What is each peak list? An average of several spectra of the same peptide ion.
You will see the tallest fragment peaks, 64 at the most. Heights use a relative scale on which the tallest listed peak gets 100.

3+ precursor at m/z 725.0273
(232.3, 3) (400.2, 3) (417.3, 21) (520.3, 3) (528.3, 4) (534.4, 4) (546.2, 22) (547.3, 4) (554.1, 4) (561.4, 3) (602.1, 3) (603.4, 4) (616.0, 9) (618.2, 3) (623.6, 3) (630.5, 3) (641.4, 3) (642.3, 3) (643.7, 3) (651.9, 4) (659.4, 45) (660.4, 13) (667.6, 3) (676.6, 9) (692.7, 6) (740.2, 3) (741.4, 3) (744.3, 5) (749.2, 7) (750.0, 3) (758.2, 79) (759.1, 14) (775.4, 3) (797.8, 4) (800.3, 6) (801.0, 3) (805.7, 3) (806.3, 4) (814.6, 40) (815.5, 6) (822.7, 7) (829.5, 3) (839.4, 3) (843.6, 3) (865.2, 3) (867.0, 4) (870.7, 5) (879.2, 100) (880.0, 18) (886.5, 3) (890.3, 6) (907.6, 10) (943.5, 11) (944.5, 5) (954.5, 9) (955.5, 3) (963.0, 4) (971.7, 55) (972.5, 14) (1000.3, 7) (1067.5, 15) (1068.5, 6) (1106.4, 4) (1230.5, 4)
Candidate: RYGADIYDIYGQVIEGQGR
How sure: 0.99
Modified residues: none; Chemical formula: C96H145N27O31; Share of listed intensity explained: 71%; Bonds covered: 10 of 18; Protein: Alpha-2-macroglobulin (yfhM, P76578); Protein positions: 923-941; Organism: Escherichia coli; Order taken from the database: R1-Y7, Q12-V13, G18-R19
Fragment matches:
879.2: b15²⁺
758.2: b13²⁺
971.7: b17²⁺
659.4: y6
814.6: b14²⁺
546.2: y5
417.3: y4
1067.5: b9
660.4: y6 M+1
943.5: y9
907.6: b16²⁺
616.0: b10²⁺
954.5: b8
1068.5: b9 M+1
944.5: y9 M+1
534.4: b9²⁺
547.3: y5 M+1
528.3: y5-H2O
641.4: y6-H2O
642.3: y6-NH3
955.5: b8 M+1
886.5: y8
232.3: y2
400.2: y4-NH3
839.4: b7

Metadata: The biological material was derived from Escherichia coli. Precursors were fragmented using CID. MS2 resolution: low (0.5 m/z tolerance).